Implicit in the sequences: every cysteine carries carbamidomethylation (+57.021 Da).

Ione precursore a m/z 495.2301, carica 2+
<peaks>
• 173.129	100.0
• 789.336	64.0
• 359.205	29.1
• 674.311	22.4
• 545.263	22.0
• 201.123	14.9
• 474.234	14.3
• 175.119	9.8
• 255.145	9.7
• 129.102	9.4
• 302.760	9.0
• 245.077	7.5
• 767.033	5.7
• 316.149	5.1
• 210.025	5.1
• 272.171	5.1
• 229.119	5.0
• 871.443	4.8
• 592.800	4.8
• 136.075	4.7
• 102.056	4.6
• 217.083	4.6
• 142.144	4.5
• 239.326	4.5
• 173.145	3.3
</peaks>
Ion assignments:
| m/z | ion |
|---|---|
| 102.056 | E immonium |
| 173.129 | a2+ |
| 175.119 | y1+ |
| 201.123 | b2+ |
| 217.083 | internal DE-CO |
| 229.119 | internal LD |
| 245.077 | internal DE |
| 255.145 | y2-NH3+ |
| 272.171 | y2+ |
| 316.149 | b3+ |
| 359.205 | y3+ |
| 474.234 | y4+ |
| 545.263 | y5+ |
| 674.311 | y6+ |
| 789.336 | y7+ |
Putative IDs: {"SLDEADSPR": "very high"}
Chemical formula: C39H64N12O18 | Explained intensity: 85% | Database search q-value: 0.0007 | Measured neutral mass: 988.446 Da

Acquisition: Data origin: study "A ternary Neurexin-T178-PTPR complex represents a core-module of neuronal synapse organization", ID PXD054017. Species listed for the study: Mus musculus and Rattus norvegicus. Sample conditions: genotype: T178B knockdown (shRNA); treatment: affinity purification with anti-PTPRS; method: Q Exactive HF-X, HCD top25. Peptides were produced with trypsin as the protease.